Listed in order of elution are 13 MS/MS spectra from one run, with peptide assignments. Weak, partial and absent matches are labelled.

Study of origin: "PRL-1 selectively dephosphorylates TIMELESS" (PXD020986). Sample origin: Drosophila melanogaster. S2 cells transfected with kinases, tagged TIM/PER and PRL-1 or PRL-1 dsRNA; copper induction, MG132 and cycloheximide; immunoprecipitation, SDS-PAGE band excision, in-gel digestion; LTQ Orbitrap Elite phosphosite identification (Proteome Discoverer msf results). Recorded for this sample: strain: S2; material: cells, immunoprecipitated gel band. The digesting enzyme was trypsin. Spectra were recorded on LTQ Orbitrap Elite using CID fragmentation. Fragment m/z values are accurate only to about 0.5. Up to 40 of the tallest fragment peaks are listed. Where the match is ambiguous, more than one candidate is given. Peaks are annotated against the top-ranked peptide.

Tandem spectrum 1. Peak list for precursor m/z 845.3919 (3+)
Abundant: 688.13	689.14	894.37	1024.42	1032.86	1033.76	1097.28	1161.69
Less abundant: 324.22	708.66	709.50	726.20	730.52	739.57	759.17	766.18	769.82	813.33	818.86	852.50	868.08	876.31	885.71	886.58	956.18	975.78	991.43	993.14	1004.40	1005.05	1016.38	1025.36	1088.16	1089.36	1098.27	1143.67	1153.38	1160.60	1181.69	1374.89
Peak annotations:
688.13: y13 2+
1032.86: y19 2+
1097.28: y20 2+
894.37: y16 2+
1024.42: b19 2+
1004.40: y18 2+ or b9
766.18: y14 2+
975.78: y17 2+
739.57: y7
1160.60: b10
1374.89: y13
876.31: b8
1088.16: b20 2+ or y20-H2O 2+
324.22: b3-H2O
730.52: b7-H2O
Best hit: [+27.9949]-QGQEGGYQQRPPGQQQGGHQQGR [40%]

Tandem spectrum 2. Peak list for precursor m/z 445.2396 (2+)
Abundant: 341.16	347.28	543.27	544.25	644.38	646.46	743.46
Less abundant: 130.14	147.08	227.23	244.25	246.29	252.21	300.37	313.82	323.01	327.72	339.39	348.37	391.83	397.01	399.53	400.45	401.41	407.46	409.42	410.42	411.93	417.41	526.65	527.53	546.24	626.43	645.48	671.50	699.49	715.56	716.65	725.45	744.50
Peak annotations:
543.27: b5
743.46: b7
347.28: y3
341.16: b3
646.46: y6
644.38: b6
544.25: b5 isotope
744.50: b7 isotope
147.08: y1
227.23: b2-NH3
244.25: b2
626.43: b6-H2O
645.48: b6 isotope
130.14: y1-NH3
246.29: y2
725.45: b7-H2O
Best hit: SRPSDTVK [99%]

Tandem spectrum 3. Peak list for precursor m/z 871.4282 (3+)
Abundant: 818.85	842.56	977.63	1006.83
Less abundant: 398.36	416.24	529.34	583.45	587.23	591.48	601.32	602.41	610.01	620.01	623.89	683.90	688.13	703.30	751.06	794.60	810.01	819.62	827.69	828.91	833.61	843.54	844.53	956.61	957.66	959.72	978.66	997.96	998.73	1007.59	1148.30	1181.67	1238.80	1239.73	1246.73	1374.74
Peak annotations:
818.85: y18 2+
977.63: b11
842.56: y9
1006.83: b23 2+
978.66: b11 isotope
601.32: y6
688.13: b15 2+
1148.30: b26 2+
843.54: y9 isotope
620.01: y14 2+
602.41: y6 isotope
683.90: y15 2+
997.96: b23-H2O 2+ or b23-NH3 2+
1181.67: y13
1374.74: b15
623.89: b14 2+
1246.73: b14
583.45: y6-H2O
1238.80: y14
956.61: y10
591.48: y13 2+
Best hit: GSP[+15.9949]GLHGQAGVP[+15.9949]GVQGPAGNP[+15.9949]GAP[+15.9949]GINGK [35%]

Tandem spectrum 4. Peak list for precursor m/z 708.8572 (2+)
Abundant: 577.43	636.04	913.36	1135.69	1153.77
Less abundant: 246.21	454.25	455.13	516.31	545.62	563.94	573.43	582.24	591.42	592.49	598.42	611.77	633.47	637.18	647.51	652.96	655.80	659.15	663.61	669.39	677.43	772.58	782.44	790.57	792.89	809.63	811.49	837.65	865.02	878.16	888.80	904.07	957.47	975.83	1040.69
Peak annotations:
1153.77: b13
1135.69: b13-H2O
1040.69: b12
790.57: y8
573.43: y6-H2O
246.21: y3-H2O
975.83: y10
772.58: y8-H2O
591.42: y6
809.63: b10-NH3
Best hit: GAGQGAGQAQTLISAS [70%]

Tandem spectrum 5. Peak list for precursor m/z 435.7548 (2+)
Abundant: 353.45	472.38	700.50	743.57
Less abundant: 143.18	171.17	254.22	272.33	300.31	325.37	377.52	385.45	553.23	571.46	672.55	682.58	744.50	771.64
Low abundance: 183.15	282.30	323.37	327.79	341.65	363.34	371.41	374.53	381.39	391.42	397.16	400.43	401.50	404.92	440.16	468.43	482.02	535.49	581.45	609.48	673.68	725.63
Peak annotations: no assignments
Best hit: none found

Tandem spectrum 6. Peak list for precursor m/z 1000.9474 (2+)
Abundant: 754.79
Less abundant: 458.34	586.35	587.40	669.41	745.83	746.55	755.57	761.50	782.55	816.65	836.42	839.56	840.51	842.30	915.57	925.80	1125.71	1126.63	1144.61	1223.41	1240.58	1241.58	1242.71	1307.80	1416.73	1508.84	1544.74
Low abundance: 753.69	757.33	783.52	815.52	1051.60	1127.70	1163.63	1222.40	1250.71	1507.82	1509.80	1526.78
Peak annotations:
754.79: y16 2+
839.56: y9
458.34: y4
1125.71: y12
586.35: y6
1240.58: y13
1241.58: y13 isotope
1126.63: y12 isotope
840.51: y9 isotope
761.50: b8
915.57: b10-H2O
1144.61: b12-H2O
587.40: y6 isotope
782.55: y8
1526.78: b17-NH3
1051.60: y11-NH3
1507.82: y16
Best hit: GDTGYPGLN[+0.9840]GNDGPVGAPGER [55%]; else GDTGYPGLNGN[+0.9840]DGPVGAPGER [15%]
These differ only in where the modification sits.

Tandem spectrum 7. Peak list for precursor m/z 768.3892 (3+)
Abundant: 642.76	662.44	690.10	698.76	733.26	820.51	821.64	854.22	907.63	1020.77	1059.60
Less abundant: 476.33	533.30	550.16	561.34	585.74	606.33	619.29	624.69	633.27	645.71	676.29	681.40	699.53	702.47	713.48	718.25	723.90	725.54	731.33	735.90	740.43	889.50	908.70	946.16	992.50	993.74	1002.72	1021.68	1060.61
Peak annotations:
907.63: y9
690.10: b15-H2O 2+
698.76: b15 2+
662.44: y6
642.76: b14 2+
820.51: y8
1020.77: y10
908.70: y9 isotope
561.34: y5
1021.68: y10 isotope
889.50: y9-H2O
585.74: b13 2+
Best hit: N[+0.9840]KGAGQGAGQAQTLISASTSLEGR [35%]; else NKGAGQGAGQ[+0.9840]AQTLISASTSLEGR [15%]; else NKGAGQGAGQAQ[+0.9840]TLISASTSLEGR [15%]; else NKGAGQ[+0.9840]GAGQAQTLISASTSLEGR [15%]
These differ only in where the modification sits.

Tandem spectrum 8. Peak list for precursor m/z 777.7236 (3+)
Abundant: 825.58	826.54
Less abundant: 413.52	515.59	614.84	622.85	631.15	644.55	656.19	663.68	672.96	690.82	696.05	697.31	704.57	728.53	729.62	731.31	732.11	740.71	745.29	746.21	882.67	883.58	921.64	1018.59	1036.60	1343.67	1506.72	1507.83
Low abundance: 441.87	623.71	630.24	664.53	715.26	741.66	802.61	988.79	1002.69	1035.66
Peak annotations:
825.58: y9
826.54: y9 isotope
413.52: y9 2+
728.53: y8
1506.72: b12
1507.83: b12 isotope
729.62: y8 isotope
1343.67: b11
802.61: b13 2+
988.79: y10
Best hit: VPH[+57.0215]VQGYYDLNYPPASLGAGR [15%]; else [+57.0215]-VPHVQGYYDLNYPPASLGAGR [15%]
These differ only in where the modification sits.

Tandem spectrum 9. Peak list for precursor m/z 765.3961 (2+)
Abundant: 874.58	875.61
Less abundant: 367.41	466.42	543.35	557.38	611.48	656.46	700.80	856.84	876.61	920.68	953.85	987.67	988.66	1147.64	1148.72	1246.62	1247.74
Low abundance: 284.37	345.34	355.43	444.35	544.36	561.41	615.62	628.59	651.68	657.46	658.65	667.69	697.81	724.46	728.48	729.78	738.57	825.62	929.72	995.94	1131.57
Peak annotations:
874.58: y7
875.61: y7 isotope
1147.64: y9
987.67: y8
656.46: b6
1148.72: y9 isotope
543.35: b5
988.66: y8 isotope
1246.62: y10
561.41: y4
657.46: b6 isotope
284.37: b3
355.43: a4
Best hit: IAVVC[+57.0215]IPSED[+57.0215]ELK [20%]; else IAVVC[+57.0215]IPSEDE[+57.0215]LK [15%]
These differ only in where the modification sits.

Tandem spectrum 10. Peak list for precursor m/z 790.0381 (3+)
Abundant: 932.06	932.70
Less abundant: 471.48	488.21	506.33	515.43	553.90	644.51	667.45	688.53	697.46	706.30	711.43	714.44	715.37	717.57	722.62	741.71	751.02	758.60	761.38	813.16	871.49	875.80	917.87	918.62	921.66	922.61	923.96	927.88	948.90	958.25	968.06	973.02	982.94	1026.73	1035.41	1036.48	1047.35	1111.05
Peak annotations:
932.06: y15 2+
758.60: y6
921.66: y7
515.43: y4
982.94: y16 2+
922.61: y7 isotope
506.33: b5
918.62: b16-H2O 2+
488.21: b5-H2O
667.45: b12 2+
644.51: y5
1047.35: y17 2+
Best hit: SSTETPPS[+27.9949]YNQLNYNENLLR [35%]

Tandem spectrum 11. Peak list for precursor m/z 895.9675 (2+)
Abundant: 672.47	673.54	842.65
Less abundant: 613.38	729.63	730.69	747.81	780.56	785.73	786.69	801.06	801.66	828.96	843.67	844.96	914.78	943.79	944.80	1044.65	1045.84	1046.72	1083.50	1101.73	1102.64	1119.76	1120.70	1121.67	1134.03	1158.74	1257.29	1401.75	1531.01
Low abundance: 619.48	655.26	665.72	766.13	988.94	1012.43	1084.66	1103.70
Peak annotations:
672.47: y6
673.54: y6 isotope
842.65: y8
1102.64: b11-NH3
943.79: y9
1044.65: y10
729.63: b7-H2O
1119.76: b11
785.73: y7
747.81: b7
1101.73: b11-H2O
1103.70: b11-NH3 isotope
Best hit: ATFAS[+27.9949]QITTGIPIAESR [15%]; else [+27.9949]-ATFASQITTGIPIAESR [10%]; else AT[+27.9949]FASQITTGIPIAESR [10%]
These differ only in where the modification sits.

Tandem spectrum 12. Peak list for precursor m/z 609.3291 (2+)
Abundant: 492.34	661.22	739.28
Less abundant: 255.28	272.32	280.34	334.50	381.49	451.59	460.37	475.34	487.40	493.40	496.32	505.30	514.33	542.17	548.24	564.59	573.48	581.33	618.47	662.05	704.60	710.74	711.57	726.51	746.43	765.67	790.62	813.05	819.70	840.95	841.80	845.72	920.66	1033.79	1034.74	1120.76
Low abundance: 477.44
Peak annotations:
492.34: y4
920.66: y8
819.70: y7
704.60: y6
1120.76: y10
514.33: b5
726.51: b7
496.32: b5-H2O
1033.79: y9
280.34: b3-H2O
255.28: y2-NH3
1034.74: y9 isotope
765.67: b8-H2O
475.34: y4-NH3
493.40: y4 isotope
381.49: b4-H2O
272.32: y2
Best hit: PSITDVLGYPR [99%]

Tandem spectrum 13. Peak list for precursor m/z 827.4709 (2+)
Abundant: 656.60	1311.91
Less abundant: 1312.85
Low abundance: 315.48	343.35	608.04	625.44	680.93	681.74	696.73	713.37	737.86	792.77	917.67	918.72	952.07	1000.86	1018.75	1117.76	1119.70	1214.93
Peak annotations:
656.60: y12 2+
1311.91: y12
1312.85: y12 isotope
1000.86: y9-H2O
315.48: a4
713.37: y13 2+
1018.75: y9
343.35: b4
1117.76: y10
917.67: y8
918.72: y8 isotope
Best hit: SAAIPPVTLTESLLNK [90%]